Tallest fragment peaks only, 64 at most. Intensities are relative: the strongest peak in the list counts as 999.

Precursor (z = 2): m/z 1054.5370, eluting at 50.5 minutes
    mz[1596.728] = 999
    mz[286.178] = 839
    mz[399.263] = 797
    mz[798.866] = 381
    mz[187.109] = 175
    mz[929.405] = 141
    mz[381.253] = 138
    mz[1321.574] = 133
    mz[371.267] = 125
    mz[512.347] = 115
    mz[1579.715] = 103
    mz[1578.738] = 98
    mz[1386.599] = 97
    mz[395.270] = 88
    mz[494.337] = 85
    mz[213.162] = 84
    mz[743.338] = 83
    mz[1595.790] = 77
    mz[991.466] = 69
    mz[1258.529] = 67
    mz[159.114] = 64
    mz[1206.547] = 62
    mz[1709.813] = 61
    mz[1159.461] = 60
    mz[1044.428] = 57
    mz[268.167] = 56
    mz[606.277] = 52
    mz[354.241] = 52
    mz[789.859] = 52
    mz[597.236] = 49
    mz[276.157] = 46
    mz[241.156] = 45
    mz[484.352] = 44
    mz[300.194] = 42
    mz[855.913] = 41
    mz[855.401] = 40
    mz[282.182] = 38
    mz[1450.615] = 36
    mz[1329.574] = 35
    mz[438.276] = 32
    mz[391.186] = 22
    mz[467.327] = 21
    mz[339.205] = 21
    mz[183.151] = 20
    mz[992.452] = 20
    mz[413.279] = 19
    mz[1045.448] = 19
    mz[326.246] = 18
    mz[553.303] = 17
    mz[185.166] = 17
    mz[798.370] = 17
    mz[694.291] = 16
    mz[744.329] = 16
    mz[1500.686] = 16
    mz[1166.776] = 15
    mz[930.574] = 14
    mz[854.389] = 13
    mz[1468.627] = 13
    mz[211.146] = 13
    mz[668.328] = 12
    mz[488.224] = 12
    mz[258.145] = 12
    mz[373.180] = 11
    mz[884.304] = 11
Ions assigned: [(1596.728, "y15"), (286.178, "b3"), (399.263, "b4"), (798.866, "y15^2"), (187.109, "b2"), (929.405, "y8"), (381.253, "b4-H2O"), (371.267, "a4"), (512.347, "b5"), (1386.599, "y13"), (494.337, "b5-H2O"), (213.162, "internal VL"), (743.338, "y6"), (1258.529, "y11"), (159.114, "a2"), (1709.813, "y16"), (1159.461, "y10"), (1044.428, "y9"), (268.167, "b3-H2O"), (606.277, "y5"), (789.859, "y15-H2O^2"), (276.157, "y2"), (484.352, "a5"), (1329.574, "y12"), (438.276, "internal PLGAV"), (391.186, "y3"), (339.205, "internal PLGA"), (183.151, "internal IP-CO"), (326.246, "internal VLI"), (553.303, "internal PLGAVD"), (185.166, "internal VL-CO"), (211.146, "internal IP"), (258.145, "y2-H2O")]
Sequence: SVVLIPLGAVDDGEHSQN(deam)EK [0.95]
Theoretical neutral mass: 2107.0433 Da; Precursor mass error: +7.6 ppm; Matched intensity: 80%; Bonds covered: 14 of 19; Protein: Beta-Ala-His dipeptidase (CNDP1, Q96KN2); Residues: 464-483; Species: Homo sapiens; Measured neutral mass: 2107.059 Da; Residues the ladder does not order: S1-V2, P6-L7, G13-E14, S16-Q17, E19-K20

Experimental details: Derived from Homo sapiens. Protease used: trypsin. MS/MS fragmentation: HCD.